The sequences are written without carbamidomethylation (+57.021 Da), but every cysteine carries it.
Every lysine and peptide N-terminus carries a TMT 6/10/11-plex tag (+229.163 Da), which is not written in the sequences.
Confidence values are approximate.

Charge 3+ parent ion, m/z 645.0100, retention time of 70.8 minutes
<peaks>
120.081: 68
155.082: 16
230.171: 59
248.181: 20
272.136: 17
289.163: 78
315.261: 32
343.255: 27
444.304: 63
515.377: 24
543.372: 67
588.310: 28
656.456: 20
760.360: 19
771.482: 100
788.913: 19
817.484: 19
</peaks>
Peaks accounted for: b5+ (771.482), y2+ (289.163), imm(F) (120.081), b3+ (543.372), b2+ (444.304), tag ion (230.171), a1+ (315.261), y5+ (588.310), b1+ (343.255), a3+ (515.377), b4+ (656.456), y7+ (760.360), y2-NH3+ (272.136), internal PG (155.082)
Plausible peptides:
#1 LTVIDTPGFGDALDNR - secure, 99%
Chemical formula: C82[13C]4H138N21[15N]O28; Mass error: -3.8 ppm; Intensity explained: 92%; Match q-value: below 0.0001; Species: Danio rerio; Observed mass: 1932.008 Da

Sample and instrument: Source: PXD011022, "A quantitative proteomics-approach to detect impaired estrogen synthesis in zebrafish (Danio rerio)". Organism of origin: Danio rerio. Protease for the digest: trypsin. For these measurements the instrument was Q Exactive.